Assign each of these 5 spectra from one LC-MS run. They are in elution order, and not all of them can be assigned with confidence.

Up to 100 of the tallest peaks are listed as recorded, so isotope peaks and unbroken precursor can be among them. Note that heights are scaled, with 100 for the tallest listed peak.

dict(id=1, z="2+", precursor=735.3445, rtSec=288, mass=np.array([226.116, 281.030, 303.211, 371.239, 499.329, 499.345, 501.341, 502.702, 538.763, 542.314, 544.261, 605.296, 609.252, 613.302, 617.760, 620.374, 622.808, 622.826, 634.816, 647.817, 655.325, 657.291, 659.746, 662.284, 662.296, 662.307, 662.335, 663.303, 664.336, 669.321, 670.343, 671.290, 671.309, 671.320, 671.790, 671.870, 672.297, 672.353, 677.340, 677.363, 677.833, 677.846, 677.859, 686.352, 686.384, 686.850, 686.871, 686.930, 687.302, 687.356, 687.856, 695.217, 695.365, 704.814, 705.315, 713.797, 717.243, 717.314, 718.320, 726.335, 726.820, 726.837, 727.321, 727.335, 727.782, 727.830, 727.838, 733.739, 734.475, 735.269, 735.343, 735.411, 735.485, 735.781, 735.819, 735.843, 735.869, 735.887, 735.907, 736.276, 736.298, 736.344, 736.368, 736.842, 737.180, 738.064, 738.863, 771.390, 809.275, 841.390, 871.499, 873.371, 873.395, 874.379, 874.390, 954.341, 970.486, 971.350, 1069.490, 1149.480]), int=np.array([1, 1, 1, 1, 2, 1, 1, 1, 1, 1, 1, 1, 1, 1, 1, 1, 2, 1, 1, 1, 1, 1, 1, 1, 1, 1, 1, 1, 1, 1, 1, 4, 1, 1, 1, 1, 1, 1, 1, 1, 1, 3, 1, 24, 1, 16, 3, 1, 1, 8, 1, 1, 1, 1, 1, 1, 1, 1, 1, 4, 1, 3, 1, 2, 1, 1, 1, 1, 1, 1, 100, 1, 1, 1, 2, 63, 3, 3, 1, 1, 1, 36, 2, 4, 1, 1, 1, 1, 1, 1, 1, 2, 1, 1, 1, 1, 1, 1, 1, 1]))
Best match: RNTEESSS[+79.9663]PVRK
Chance of being right: 70%
Other candidates: RNTEESS[+79.9663]SPVRK (confidence 25%)
Source protein: Zinc finger CCCH domain-containing protein 13 (ZC3H13, Q5T200) | Location: 103-114 | Organism: Homo sapiens
Annotated peaks under the best match: y2 at 303.211 | y4 at 499.329 | b11-98^2 at 613.302 | y11^2 at 657.291 | b11^2 at 662.284 | parent-98^2 at 686.352 | parent-98^2 isotope at 686.850 | b6 at 717.314 | b6 isotope at 718.320 | parent-18^2 at 726.335 | parent-17^2 at 726.820 | parent-18^2 isotope at 726.837 | parent-17^2 isotope at 727.321 | parent-18^2 2nd isotope at 727.335 | parent-18^2 3rd isotope at 727.838 | b8-98 at 873.371 | b8-98 isotope at 874.379 | b8 at 971.350 | b10-98 at 1069.490 | b10-18 at 1149.480

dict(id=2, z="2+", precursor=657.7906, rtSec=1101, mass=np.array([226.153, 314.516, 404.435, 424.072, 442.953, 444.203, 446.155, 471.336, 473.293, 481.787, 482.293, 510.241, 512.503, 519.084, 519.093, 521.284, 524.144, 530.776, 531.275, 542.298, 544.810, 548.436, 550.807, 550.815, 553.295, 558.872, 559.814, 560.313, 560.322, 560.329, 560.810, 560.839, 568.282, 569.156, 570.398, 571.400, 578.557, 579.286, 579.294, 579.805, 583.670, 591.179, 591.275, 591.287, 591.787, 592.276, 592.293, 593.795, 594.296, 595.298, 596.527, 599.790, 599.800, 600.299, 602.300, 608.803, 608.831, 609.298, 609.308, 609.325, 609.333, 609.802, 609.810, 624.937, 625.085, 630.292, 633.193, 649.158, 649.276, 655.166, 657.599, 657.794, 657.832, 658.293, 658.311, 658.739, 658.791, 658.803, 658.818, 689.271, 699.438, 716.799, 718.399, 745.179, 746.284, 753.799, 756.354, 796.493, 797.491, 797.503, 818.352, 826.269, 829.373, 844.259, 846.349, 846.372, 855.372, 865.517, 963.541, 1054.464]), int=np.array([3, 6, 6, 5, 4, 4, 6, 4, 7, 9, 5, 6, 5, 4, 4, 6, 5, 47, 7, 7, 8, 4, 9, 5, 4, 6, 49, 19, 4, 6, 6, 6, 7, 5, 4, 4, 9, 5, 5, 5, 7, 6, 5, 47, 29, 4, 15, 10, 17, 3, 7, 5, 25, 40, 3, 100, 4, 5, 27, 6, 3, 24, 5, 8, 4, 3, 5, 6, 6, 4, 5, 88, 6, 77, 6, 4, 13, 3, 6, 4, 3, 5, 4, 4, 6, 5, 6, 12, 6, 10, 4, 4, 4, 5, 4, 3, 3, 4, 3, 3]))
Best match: SS[+79.9663]PS[+79.9663]PEVVKPK
Chance of being right: 65%
Other candidates: S[+79.9663]SPS[+79.9663]PEVVKPK (confidence 30%)
Source protein: Probable JmjC domain-containing histone demethylation protein 2C (JMJD1C, Q15652) | Location: 638-648 | Organism: Homo sapiens
Annotated peaks under the best match: y4 at 471.336 | y9-98^2 at 481.787 | y9-98^2 isotope at 482.293 | b4 at 519.093 | y9^2 at 530.776 | y9^2 isotope at 531.275 | y5 at 570.398 | parent-98^2 at 608.803 | parent-98^2 isotope at 609.308 | parent-17^2 at 649.276 | parent^2 at 657.794 | parent^2 isotope at 658.293 | parent^2 2nd isotope at 658.791 | y6 at 699.438 | b6 at 745.179 | b7-98 at 746.284 | y7 at 796.493 | y7 isotope at 797.491 | y7 isotope at 797.503 | b7 at 844.259 | y8-98 at 865.517

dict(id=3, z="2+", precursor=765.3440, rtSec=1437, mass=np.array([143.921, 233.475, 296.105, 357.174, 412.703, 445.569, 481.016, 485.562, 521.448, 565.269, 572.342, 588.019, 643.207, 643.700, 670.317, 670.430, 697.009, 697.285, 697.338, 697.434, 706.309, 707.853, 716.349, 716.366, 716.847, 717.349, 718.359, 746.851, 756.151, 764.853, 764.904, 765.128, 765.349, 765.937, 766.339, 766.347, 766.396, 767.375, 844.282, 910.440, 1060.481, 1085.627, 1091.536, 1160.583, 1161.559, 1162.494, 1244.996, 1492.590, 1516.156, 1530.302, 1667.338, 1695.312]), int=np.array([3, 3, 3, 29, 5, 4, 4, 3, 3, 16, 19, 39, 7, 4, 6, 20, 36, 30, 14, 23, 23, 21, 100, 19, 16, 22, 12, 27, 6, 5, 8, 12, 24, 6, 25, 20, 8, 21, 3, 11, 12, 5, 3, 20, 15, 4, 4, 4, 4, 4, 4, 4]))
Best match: DRPVS[+79.9663]QPSLVGS[+79.9663]K
Chance of being right: 90%
Elemental formula: C58H102N18O26P2 | Matched intensity: 32% | Source protein: Serine/threonine-protein kinase WNK1 (WNK1, Q9H4A3) | Location: 163-175 | Organism: Homo sapiens
Annotated peaks: y2-18 at 296.105 | y5-18 at 565.269 | y6-98 at 572.342 | y6 at 670.317 | parent-98^2 at 716.349 | parent-98^2 isotope at 716.847 | parent-98^2 2nd isotope at 717.349 | y7 at 767.375 | b9 at 1060.481 | y11-98 at 1160.583

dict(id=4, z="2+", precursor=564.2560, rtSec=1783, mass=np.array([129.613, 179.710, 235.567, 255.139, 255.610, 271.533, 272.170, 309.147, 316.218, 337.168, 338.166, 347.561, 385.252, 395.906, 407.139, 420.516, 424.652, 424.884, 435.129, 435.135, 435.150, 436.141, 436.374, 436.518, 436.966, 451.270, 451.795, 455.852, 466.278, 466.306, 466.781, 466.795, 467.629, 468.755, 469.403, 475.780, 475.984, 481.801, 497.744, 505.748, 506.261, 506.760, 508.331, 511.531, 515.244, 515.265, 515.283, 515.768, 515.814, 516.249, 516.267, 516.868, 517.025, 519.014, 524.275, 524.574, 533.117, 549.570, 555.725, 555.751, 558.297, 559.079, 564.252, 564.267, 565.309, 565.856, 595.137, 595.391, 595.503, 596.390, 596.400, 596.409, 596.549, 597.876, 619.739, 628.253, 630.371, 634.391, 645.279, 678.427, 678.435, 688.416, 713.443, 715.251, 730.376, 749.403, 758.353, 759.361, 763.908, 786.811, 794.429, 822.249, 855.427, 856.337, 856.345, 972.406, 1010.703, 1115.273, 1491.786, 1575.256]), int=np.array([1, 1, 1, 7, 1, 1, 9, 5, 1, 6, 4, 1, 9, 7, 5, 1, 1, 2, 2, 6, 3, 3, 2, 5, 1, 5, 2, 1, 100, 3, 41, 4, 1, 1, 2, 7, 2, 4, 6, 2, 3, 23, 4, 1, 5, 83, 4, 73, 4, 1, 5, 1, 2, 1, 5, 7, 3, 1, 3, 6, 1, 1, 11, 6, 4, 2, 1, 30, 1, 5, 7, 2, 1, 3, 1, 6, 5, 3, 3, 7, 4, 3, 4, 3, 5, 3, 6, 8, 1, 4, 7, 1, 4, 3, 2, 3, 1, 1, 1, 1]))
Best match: YFS[+79.9663]QHLPR
Chance of being right: 70%
Annotated peaks: y2 at 272.170 | y3 at 385.252 | parent-98^2 at 515.265 | parent-98^2 isotope at 515.768 | parent-98^2 2nd isotope at 516.267 | parent-17^2 at 555.751 | parent^2 at 564.252 | b5-98 at 645.279 | b6-98 at 758.353 | b7-98 at 855.427 | b6 at 856.337

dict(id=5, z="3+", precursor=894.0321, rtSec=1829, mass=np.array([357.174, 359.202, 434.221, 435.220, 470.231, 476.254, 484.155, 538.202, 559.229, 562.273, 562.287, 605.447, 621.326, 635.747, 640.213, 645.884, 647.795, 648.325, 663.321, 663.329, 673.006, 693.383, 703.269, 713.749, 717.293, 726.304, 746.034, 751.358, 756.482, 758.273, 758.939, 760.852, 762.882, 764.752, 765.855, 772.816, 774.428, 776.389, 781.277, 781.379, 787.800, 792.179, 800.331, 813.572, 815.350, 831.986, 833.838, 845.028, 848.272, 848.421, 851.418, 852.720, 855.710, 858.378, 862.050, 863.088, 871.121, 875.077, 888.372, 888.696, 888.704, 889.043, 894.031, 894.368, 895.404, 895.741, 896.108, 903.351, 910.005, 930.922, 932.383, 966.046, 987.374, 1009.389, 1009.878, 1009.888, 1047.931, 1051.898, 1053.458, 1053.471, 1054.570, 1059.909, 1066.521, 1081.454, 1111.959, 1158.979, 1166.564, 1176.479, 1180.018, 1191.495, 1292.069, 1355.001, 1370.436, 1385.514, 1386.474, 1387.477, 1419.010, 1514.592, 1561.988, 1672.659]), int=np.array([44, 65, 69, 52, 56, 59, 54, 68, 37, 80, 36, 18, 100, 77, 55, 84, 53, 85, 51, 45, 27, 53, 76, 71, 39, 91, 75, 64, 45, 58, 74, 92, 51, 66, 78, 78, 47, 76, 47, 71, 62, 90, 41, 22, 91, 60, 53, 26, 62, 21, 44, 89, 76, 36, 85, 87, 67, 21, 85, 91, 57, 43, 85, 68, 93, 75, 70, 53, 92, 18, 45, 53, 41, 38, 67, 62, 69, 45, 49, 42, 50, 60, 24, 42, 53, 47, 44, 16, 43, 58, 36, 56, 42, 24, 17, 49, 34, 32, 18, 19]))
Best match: NQS[+79.9663]EEQSEASSEQLDQFTQSAEK
Chance of being right: 30%
Other candidates: NQSEEQSEAS[+79.9663]SEQLDQFTQSAEK (confidence 20%); NQSEEQS[+79.9663]EASSEQLDQFTQSAEK (confidence 20%); NQSEEQSEASS[+79.9663]EQLDQFTQSAEK (confidence 15%)
Source protein: Soluble lamin-associated protein of 75 kDa (FAM169A, Q9Y6X4) | Location: 609-631 | Organism: Homo sapiens
Annotated peaks under the best match: y4 at 434.221 | y5 at 562.287 | y6 at 663.329 | parent-17^3 at 888.372 | parent-17^3 isotope at 888.704 | parent-17^3 2nd isotope at 889.043 | parent^3 at 894.031 | parent^3 isotope at 894.368 | y9 at 1053.471 | y10 at 1166.564 | b12 at 1386.474

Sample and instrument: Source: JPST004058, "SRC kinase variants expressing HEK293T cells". Source organism: Homo sapiens. Sample conditions: strain: HEK293T; material: cell lysate; extract: TiO2 phosphopeptide enrichment; genotype: GFP only (control). Digest: trypsin.